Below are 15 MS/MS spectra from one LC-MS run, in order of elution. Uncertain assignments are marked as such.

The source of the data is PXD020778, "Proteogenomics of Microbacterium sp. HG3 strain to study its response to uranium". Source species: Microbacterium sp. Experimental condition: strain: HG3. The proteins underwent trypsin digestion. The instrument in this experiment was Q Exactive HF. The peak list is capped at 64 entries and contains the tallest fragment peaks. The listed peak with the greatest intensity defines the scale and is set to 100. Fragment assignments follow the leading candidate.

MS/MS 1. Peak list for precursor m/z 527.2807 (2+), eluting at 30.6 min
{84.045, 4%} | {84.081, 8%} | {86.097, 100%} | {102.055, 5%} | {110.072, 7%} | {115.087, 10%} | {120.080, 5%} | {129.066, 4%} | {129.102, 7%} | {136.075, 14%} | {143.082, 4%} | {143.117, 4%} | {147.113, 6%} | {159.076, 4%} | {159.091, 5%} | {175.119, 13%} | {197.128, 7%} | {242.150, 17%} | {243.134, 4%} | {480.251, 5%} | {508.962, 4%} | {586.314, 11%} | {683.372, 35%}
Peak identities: 84.045 (Imm-E-H2O); 84.081 (Imm-K-NH3); 86.097 (Imm-L/I); 102.055 (Imm-E); 129.066 (b_2); 129.102 (y_1-H2O); 147.113 (y_1); 242.150 (b_3); 243.134 (int LE); 586.314 (y_6); 683.372 (y_7)
First choice: AGLEPPAVDGK, probability 98%
Precursor error: -3.2 ppm | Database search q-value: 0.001 | Protein match: Thioredoxin domain-containing protein (F6W70_04505, A0AAD3X437)

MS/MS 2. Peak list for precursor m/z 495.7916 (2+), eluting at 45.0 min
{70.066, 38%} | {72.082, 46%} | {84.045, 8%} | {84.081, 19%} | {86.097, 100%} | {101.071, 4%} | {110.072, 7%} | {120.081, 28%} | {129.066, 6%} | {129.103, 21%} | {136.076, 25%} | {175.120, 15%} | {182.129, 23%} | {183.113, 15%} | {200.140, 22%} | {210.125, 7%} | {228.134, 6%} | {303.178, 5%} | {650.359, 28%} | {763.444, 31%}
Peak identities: 72.082 (Imm-V); 84.045 (Imm-Q-NH3); 86.097 (Imm-L/I); 101.071 (a_1); 120.081 (Imm-F); 129.066 (int GA); 175.120 (y_1); 200.140 (a_2); 210.125 (b_2-H2O); 228.134 (b_2); 650.359 (y_6); 763.444 (y_7)
First choice: QVLGATFVR, probability 90%
Precursor error: +2.9 ppm | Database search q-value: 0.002

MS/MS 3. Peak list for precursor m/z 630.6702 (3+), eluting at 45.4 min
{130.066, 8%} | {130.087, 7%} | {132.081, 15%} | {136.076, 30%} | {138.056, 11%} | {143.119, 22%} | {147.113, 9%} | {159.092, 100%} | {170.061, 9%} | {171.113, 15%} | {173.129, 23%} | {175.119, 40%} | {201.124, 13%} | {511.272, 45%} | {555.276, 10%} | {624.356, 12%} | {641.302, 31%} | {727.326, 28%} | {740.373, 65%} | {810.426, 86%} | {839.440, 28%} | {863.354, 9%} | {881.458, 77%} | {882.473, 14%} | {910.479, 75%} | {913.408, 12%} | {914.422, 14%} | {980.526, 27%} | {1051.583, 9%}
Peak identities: 143.119 (int VA-CO); 171.113 (int VA); 175.119 (y_1); 511.272 (y_5); 624.356 (y_6); 641.302 (b_7); 740.373 (b_8); 810.426 (y_8); 839.440 (b_9); 881.458 (y_9); 910.479 (b_10); 980.526 (y_10); 1051.583 (y_11)
First choice: SGARPGDVVAVAGELGHAAR, probability 90%
Precursor error: +1.1 ppm | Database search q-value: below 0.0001

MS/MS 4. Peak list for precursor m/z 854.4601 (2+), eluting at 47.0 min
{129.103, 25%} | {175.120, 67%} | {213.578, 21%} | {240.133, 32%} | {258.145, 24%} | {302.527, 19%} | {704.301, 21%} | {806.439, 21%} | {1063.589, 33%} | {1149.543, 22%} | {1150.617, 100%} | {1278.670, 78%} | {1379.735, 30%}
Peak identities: 175.120 (y_1); 240.133 (b_3-H2O); 258.145 (b_3); 806.439 (y_6); 1063.589 (y_9); 1150.617 (y_10); 1278.670 (y_12); 1379.735 (y_13)
First choice: LSGATGASGLSFDQLKR, probability 90%
Precursor error: +6.1 ppm | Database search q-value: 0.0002

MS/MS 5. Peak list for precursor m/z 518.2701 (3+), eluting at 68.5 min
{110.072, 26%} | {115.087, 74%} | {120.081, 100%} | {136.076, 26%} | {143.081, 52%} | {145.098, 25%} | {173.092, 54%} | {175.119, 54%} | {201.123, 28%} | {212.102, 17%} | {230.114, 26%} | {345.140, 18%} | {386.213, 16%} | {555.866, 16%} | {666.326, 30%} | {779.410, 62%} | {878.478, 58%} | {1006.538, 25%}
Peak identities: 110.072 (Imm-H); 115.087 (a_2); 143.081 (b_2); 145.098 (int TA-CO); 173.092 (int TA); 212.102 (int QT-H2O); 230.114 (int QT); 345.140 (int TAGD); 666.326 (b_7); 779.410 (b_8); 878.478 (b_9); 1006.538 (b_10)
First choice: AAIDSHALVQTAGDLA, probability 90%
Precursor error: -0.5 ppm | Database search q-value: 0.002

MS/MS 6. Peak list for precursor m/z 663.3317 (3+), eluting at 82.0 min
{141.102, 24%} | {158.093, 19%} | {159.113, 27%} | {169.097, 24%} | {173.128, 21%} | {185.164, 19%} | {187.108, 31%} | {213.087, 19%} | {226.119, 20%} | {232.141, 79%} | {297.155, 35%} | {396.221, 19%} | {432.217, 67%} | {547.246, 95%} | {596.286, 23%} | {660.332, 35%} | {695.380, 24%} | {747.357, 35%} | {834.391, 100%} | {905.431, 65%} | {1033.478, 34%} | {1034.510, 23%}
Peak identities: 158.093 (y_1-NH3); 159.113 (a_2); 169.097 (b_2-H2O); 187.108 (b_2); 226.119 (int PAG); 232.141 (y_2); 297.155 (int PAGA); 396.221 (int PAGAV); 432.217 (y_4); 547.246 (y_5); 596.286 (b_7-H2O); 660.332 (y_6); 747.357 (y_7); 834.391 (y_8); 905.431 (y_9); 1033.478 (y_11)
First choice: VSMPAGAVLEGAASSIDAEGR, probability 90%
Precursor error: +2.6 ppm | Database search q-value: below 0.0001

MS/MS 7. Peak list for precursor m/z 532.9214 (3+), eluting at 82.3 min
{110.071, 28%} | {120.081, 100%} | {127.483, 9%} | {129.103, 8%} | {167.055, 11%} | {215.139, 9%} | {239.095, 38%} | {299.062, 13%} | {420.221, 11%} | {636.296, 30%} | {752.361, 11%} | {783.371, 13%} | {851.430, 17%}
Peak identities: 120.081 (Imm-F); 420.221 (y_4); 636.296 (y_6); 783.371 (y_7)
First choice: DGVDAATALFSESTGR, probability 60%; else anything else, probability 40%

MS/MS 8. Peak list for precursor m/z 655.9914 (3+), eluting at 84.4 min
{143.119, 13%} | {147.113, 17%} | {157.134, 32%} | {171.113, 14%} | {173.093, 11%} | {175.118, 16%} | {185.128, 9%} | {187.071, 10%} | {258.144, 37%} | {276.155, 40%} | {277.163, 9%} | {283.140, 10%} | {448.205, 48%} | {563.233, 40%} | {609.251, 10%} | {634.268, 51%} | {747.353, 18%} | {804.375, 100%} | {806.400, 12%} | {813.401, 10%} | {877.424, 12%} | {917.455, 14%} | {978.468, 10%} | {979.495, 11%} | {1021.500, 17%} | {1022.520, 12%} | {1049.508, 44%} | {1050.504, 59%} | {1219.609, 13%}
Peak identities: 143.119 (int LG-CO); 147.113 (y_1); 157.134 (int AL-CO); 171.113 (int LG); 173.093 (int TA); 185.128 (int AL); 187.071 (int AD); 258.144 (y_2-H2O); 276.155 (y_2); 448.205 (y_4); 563.233 (y_5); 634.268 (y_6); 747.353 (y_7); 804.375 (y_8); 877.424 (b_7); 917.455 (y_9); 978.468 (b_8); 1049.508 (b_9); 1219.609 (b_11)
First choice: FEDRVVMTALGLADGDEK, probability 99%
Precursor error: +0.5 ppm | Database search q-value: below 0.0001

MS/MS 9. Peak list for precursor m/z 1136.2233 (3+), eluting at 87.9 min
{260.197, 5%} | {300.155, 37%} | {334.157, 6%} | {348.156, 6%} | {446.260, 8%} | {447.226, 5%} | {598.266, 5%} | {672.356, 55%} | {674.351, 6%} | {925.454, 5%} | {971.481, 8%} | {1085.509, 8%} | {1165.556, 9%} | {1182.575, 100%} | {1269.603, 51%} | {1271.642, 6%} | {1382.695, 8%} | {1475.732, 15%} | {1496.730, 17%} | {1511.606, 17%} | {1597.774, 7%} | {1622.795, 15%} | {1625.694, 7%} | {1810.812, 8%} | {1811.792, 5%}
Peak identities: 260.197 (y_2); 300.155 (b_3); 334.157 (int FW); 446.260 (y_4); 447.226 (b_4); 672.356 (y_6); 674.351 (b_6); 925.454 (b_9); 971.481 (y_10); 1085.509 (y_11); 1165.556 (y_12-NH3); 1182.575 (y_12); 1269.603 (y_13); 1382.695 (y_14); 1475.732 (b_14); 1496.730 (y_15); 1597.774 (y_16); 1622.795 (b_15)
First choice: DLAFNLGGHVNHSIFWTNLSPNGGGQPEGELK picked at isotope +1, probability 90%

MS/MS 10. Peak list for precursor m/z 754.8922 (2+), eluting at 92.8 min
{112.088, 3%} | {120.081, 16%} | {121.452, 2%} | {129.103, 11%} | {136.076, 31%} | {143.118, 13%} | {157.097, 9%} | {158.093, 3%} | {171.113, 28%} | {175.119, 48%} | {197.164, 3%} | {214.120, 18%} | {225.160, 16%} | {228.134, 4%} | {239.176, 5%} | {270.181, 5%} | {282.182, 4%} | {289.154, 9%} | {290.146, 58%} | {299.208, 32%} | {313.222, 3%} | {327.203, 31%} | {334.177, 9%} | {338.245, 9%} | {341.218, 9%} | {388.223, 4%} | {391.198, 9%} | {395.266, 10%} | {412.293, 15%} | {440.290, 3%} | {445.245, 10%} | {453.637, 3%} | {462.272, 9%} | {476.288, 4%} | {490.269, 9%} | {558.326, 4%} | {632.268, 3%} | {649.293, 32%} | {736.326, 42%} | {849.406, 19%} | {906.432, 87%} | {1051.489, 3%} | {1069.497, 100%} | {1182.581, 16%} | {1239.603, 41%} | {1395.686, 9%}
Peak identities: 112.088 (Imm-R-NH3); 120.081 (Imm-F); 129.103 (int GV-CO); 136.076 (Imm-Y); 143.118 (a_2); 157.097 (int GV); 158.093 (y_1-NH3); 171.113 (b_2); 175.119 (y_1); 214.120 (int GVG); 270.181 (b_3); 290.146 (y_2); 299.208 (a_4); 327.203 (b_4); 334.177 (int GLY); 391.198 (int GLYG); 412.293 (a_5); 440.290 (b_5); 445.245 (int LSPF); 632.268 (y_5-NH3); 649.293 (y_5); 736.326 (y_6); 849.406 (y_7); 906.432 (y_8); 1051.489 (y_9-H2O); 1069.497 (y_9); 1182.581 (y_10); 1239.603 (y_11); 1395.686 (y_13)
First choice: IGVGLYGLSPFDDR, probability 99%
Precursor error: +1.8 ppm | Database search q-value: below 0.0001

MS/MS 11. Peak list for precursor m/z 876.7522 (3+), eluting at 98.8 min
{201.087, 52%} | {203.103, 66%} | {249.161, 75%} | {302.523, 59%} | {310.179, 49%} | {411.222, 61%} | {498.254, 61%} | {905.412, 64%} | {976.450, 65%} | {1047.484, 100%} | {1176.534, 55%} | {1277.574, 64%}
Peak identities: 201.087 (int AE); 249.161 (a_2); 310.179 (y_2); 411.222 (y_3); 498.254 (y_4); 905.412 (y_7); 976.450 (y_8); 1047.484 (y_9); 1176.534 (y_10); 1277.574 (y_11)
First choice: LYDKLAGMTGTAETEAAEFMSTYK, probability 90%
Precursor error: +8.1 ppm | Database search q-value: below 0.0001

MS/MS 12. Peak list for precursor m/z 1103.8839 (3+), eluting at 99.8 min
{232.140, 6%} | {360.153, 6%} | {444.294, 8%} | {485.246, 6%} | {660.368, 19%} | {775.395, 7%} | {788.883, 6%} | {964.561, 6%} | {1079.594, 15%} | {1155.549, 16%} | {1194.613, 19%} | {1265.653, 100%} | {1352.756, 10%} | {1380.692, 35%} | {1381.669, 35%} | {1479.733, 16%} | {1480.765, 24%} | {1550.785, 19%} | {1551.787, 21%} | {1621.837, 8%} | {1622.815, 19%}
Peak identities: 232.140 (y_2); 360.153 (int DPF); 444.294 (y_4); 485.246 (b_5); 660.368 (y_6); 775.395 (y_7); 964.561 (b_10); 1079.594 (b_11); 1194.613 (b_12); 1265.653 (y_11); 1380.692 (y_12); 1479.733 (y_13); 1550.785 (y_14); 1551.787 (y_14 13C); 1621.837 (y_15)
First choice: EAGARPVLAVDDHEDLAAVDPFFVDTDVLGR, probability 90%
Precursor error: -0.4 ppm | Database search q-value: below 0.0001

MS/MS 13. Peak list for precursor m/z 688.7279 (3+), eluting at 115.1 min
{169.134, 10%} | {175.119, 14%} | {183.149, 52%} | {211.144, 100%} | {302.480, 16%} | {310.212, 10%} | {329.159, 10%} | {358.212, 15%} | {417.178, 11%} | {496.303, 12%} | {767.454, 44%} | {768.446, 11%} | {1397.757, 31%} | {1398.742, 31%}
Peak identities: 175.119 (y_1); 183.149 (a_2); 211.144 (b_2); 310.212 (b_3); 358.212 (int PLF); 417.178 (int PGFD); 496.303 (y_4); 767.454 (y_7); 1397.757 (y_13)
First choice: LPVPLFPGFDTLGTLAHLR, probability 90%
Precursor error: +2.5 ppm | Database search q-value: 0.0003

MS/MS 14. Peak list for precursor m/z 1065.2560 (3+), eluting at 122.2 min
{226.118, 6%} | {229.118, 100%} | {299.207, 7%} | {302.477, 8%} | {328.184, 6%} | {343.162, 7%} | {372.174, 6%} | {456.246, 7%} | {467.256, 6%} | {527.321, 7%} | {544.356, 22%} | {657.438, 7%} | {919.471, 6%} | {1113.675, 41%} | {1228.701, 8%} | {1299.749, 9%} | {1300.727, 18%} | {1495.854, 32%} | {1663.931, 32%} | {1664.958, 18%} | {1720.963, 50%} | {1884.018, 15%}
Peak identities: 226.118 (int GPA); 229.118 (b_2); 328.184 (b_3); 343.162 (int EVGG); 372.174 (int LEE); 527.321 (y_5-NH3); 544.356 (y_5); 657.438 (y_6); 1113.675 (y_11); 1228.701 (y_12); 1299.749 (y_13); 1495.854 (y_15); 1663.931 (y_17); 1720.963 (y_18); 1884.018 (y_19)
First choice: VEVGGIGTLEEILYGPAPVADGTANLIGALRK, probability 90%
Precursor error: +2.1 ppm | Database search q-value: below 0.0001

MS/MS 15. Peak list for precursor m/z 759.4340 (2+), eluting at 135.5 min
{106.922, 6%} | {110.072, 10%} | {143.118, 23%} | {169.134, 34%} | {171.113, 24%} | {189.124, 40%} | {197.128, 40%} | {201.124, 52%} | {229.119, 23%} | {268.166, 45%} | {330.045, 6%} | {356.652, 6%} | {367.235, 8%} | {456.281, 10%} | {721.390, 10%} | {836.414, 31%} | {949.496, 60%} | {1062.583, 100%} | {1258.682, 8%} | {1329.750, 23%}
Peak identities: 110.072 (Imm-H); 169.134 (int PV-CO); 171.113 (y_2-H2O); 189.124 (y_2); 197.128 (int PV); 201.124 (a_2); 229.119 (b_2); 268.166 (int PVA); 367.235 (int PVAV); 456.281 (y_5); 836.414 (b_7); 949.496 (b_8); 1062.583 (b_9); 1329.750 (b_12)
First choice: DILDELHLLPVAVA, probability 90%
Precursor error: +2.2 ppm | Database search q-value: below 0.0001 | Protein match: Dihydrodipicolinate synthase family protein (MLI01_02780, A0A4Y4B659)